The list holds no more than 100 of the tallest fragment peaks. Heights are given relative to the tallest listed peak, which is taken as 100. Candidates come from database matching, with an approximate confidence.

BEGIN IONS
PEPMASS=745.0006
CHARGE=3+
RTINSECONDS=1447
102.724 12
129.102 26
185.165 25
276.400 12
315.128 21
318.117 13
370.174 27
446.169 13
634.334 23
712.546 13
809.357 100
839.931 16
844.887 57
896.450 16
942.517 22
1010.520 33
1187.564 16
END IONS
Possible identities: {"AGADMVAPSDMMDGHIEAMRK": "fairly high, 90%"}
Formula: C90H149N27O31S4
Share of listed intensity explained: 58%
Bonds covered: 6 of 20
Species: Eubacterium maltosivorans
Measured neutral mass: 2231.980 Da
Annotated peaks: 129.102 y1-H2O | 315.128 b4 | 446.169 b5 | 634.334 y5 | 809.357 y14++ | 844.887 y15++ | 1187.564 y10

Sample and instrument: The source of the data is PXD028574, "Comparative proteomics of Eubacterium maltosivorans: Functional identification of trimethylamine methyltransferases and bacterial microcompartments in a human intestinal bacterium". Taxon: Eubacterium maltosivorans. Digestion protease: trypsin. Setup: Orbitrap Exploris 480, HCD.